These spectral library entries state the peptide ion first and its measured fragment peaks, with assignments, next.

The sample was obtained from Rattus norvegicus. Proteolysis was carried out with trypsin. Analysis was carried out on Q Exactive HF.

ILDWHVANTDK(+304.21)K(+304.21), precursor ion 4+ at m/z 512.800
110.071 55 Imm-H
120.081 9
159.092 13 Imm-W
199.180 34 a2
209.140 12 internal HV-28
227.175 7 b2
230.170 9
237.135 11 internal HV
274.119 3
292.104 5
296.151 4 internal WH-28
305.215 9 cleaved tag
307.119 4
323.225 5
324.146 14 internal WH
388.288 8
421.162 5
423.214 6 internal WHV
439.172 42 internal DWH
451.320 19 y1
524.262 14
538.241 9 internal DWHV
538.351 3
552.257 16 internal LDWH
609.278 3
623.331 5
633.886 4 y6-18^2
651.325 9
723.487 7
727.500 10
834.456 4
883.622 20 y2
944.576 3
998.648 14 y3
1024.616 11
1037.588 3
1053.604 5
1055.613 4
1057.618 13
1099.697 17 y4
1111.634 8
1123.638 8
1128.654 46
1196.714 4 y5-17
1213.740 31 y5
1223.710 8
1227.723 26
1267.752 10 y6-17
1284.777 100 y6
1295.745 6
1360.766 4
1363.778 4
1366.814 8 y7-17
1383.845 59 y7
1502.889 3 y8-18
1514.855 3
1520.904 31 y8
1550.860 7
1663.881 3
1689.958 4 y9-17
1706.979 3 y9
1778.972 8
1822.008 5 y10
1935.097 8 y11
Assignment confidence: very strong

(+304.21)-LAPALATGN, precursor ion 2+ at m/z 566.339
110.071 13
115.087 2
120.081 7
136.076 11
141.102 4 internal AP-28
145.097 1 internal AT-28
155.082 3 internal AT-18
159.076 5 internal TG
159.092 2
169.097 6 internal AP
173.056 10 y2-17
173.092 3 internal AT
175.119 2
190.082 12 y2
212.103 3
230.170 6
233.180 2
240.134 6 internal APA
268.166 2
273.119 2 y3-18
274.103 2 y3-17
282.180 2 internal PAL
291.130 7 y3
305.215 10 cleaved tag
323.225 4
344.156 3 y4-18
354.190 2
385.759 2
388.288 4
390.304 6 a1
404.283 5
418.299 24 b1
433.273 4
440.283 4
451.320 22
461.340 2 a2
489.336 46 b2
498.267 1
522.357 5
548.284 2
555.358 3
586.388 10 b3
619.337 17
629.431 8 a4
657.426 100 b4
680.430 2
707.372 2
718.406 9
742.515 6 a5
758.452 2
770.510 26 b5
778.409 2
794.538 2
841.547 8 b6
849.446 2
918.592 1
920.481 2
934.461 4
1005.634 4
1118.719 2
1266.753 4
1375.817 2
1403.814 3
1681.902 2
Assignment confidence: very strong